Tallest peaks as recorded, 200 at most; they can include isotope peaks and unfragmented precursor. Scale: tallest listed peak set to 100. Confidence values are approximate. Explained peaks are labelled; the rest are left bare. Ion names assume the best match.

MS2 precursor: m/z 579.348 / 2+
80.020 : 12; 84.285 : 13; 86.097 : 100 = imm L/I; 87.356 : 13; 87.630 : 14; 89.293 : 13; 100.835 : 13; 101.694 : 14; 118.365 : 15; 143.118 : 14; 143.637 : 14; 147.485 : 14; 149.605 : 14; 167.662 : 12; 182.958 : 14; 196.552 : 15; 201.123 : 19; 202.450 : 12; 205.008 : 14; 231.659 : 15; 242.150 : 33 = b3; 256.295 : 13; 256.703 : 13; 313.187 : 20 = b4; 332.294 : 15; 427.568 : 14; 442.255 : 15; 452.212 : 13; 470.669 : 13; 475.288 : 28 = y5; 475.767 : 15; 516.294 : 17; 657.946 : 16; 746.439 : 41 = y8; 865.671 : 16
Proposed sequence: AGIAVTVAGLTGK, 90%
Modifications: none | Molecular formula: C51H92N14O16 | Calculated mass: 1156.6816 Da | Share of listed intensity explained: 35% | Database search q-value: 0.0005 | Source protein: protein deglycase (PARK7, A0A671VZE2) | Position in protein: 29-41 | Species: Sparus aurata | Observed mass: 1156.681 Da | Order taken from the database: A1-I3, T6-A8, G9-K13

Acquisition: Taxon: Sparus aurata. Conditions of this sample: material: liver; trial: overcrowding; time: 54 days. Proteolytic enzyme: trypsin. The instrument was Q Exactive.